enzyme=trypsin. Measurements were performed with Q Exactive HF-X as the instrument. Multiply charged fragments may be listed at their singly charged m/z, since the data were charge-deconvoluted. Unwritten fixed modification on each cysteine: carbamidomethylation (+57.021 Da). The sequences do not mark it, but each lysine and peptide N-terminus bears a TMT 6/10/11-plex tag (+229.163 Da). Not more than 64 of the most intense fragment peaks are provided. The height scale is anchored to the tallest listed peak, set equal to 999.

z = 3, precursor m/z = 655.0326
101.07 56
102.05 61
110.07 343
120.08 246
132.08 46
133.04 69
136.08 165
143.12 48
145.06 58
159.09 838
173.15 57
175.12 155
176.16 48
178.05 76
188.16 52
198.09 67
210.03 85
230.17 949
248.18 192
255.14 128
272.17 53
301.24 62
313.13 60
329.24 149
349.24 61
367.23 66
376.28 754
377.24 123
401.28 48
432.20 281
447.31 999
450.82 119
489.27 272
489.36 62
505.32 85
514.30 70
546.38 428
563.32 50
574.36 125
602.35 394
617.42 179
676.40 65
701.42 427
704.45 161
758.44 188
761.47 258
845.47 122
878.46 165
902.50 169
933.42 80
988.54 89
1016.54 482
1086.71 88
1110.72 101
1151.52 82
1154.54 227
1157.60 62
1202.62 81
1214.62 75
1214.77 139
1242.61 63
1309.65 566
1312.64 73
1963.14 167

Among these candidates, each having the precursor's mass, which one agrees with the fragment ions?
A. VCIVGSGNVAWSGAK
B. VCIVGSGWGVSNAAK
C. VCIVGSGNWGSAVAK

C = VCIVGSGNWGSAVAK.

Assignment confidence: confident, 99%
Interpreted peaks: 376.28 [y1 +K], 447.31 [y2 +A], 546.38 [y3 +V], 617.42 [y4 +A], 704.45 [y5 +S], 761.47 [y6 +G], 329.24 [b1 +V], 489.27 [b2 +C], 602.35 [b3 +I], 701.42 [b4 +V], 758.44 [b5 +G], 845.47 [b6 +S], 902.50 [b7 +G], 1016.54 [b8 +N], 1202.62 [b9 +W], 1242.61 [b10-17], 301.24 [a1], 574.36 [a3], 988.54 [a8], 145.06 [int. GS], 133.04 [immonium C(cam)], 159.09 [immonium W], 230.17 [whole tag]